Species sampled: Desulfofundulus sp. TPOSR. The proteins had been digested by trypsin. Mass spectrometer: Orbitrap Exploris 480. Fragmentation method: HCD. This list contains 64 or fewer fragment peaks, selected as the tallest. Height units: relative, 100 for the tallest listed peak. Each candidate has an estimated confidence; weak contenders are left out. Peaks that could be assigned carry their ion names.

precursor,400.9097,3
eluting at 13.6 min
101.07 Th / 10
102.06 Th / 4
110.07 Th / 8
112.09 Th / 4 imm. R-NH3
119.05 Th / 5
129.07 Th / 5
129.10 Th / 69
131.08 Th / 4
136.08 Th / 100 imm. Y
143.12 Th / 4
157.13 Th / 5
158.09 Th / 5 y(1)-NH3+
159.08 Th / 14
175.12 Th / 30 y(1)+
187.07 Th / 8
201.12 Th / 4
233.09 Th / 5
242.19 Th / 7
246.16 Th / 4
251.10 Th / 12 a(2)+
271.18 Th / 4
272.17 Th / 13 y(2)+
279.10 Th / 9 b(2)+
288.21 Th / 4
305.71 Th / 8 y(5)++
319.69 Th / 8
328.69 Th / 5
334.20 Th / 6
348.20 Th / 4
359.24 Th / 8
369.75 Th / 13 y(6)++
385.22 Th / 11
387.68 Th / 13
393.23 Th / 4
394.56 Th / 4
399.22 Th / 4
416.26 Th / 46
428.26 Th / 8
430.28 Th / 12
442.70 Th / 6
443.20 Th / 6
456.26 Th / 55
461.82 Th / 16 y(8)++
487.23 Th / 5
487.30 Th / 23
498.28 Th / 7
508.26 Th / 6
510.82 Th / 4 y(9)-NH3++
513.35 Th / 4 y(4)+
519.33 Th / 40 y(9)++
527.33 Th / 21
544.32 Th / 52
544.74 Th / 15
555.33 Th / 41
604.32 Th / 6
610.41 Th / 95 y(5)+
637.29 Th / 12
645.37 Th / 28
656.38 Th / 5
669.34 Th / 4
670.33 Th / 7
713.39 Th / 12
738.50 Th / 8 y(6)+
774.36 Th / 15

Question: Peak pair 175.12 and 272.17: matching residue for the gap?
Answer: The step is 97.05; proline (P) has residue mass 97.05 and matches it.

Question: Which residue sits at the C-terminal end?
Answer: Arginine, written R.

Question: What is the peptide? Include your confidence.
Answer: YDALKPIKPR [0.99]
Likely co-fragmented peptide: RVEAVTGAGALR (3+), giving y(2)+ 288.21, y(3)+ 359.24, b(3)+ 385.22, y(4)+ 416.26, b(4)+ 456.26, y(5)+ 487.30, y(6)+ 544.32, b(5)+ 555.33, y(7)+ 645.37, b(6)+ 656.38, b(7)+ 713.39